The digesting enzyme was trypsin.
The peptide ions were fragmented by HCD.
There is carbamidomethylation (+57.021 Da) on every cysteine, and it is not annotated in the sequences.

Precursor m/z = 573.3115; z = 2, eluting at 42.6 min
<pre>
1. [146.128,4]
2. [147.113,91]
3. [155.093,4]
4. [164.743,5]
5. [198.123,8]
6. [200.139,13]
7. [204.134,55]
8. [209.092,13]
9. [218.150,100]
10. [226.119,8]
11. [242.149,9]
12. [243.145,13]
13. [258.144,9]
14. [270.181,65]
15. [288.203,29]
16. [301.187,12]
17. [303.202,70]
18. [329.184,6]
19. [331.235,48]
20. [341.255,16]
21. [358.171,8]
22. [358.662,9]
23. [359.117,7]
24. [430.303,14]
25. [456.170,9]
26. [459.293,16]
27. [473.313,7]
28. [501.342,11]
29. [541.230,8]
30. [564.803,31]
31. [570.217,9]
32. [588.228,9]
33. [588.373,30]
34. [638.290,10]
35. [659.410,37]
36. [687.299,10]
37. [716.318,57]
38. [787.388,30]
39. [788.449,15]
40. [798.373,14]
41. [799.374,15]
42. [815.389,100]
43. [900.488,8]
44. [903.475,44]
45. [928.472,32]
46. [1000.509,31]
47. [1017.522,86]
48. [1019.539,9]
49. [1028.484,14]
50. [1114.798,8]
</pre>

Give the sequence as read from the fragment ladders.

The precursor's neutral mass is 1144.608 Da, given m/z 573.3115 and charge 2+.

In the y series, reading runs from the C-terminus and begins at water plus a proton (19.018):
y1 147.113: +128.095 = K
y2 218.150: +71.037 = A
y3 331.235: +113.085 = L/I
y4 430.303: +99.068 = V
y5 501.342: +71.039 = A
y6 588.373: +87.031 = S
y7 659.410: +71.037 = A
y8 788.449: +129.039 = E
y9 903.475: +115.026 = D
y10 1017.522: +114.047 = N
Final y -> MH+: 128.09 = K

The b ladder begins at 1.007 (a proton) and is read from the N-terminus:
b2 243.145: +242.138 = maybe E + L/I, or K + N; order not shown
b3 358.171: +115.026 = D
b? 716.318: +358.147 = a stretch that the mass alone does not identify
b? 815.389: +99.071 = V
b? 928.472: +113.083 = L/I
Last b -> MH+ - H2O (whole peptide): 199.13 = maybe A + K; order not shown

matched_peptide = KNDEASAVLAK; calculated_mass = 1144.609 Da. Note that the steps do not separate L from I.

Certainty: secure, 99%
Peak assignments:
m/z 147.11: y1
m/z 200.14: y2-H2O
m/z 218.15: y2
m/z 226.12: b2-NH3
m/z 243.15: b2
m/z 258.14: internal SAV
m/z 329.18: internal ASAV
m/z 331.24: y3
m/z 358.17: b3
m/z 358.66: b7²⁺
m/z 359.12: internal NDE
m/z 430.30: y4
m/z 501.34: y5
m/z 541.23: b5-NH3
m/z 564.80: precursor-NH3²⁺
m/z 588.37: y6
m/z 659.41: y7
m/z 716.32: b7
m/z 788.45: y8
m/z 798.37: b8-NH3
m/z 815.39: b8
m/z 903.48: y9
m/z 928.47: b9
m/z 1000.51: y10-NH3
m/z 1017.52: y10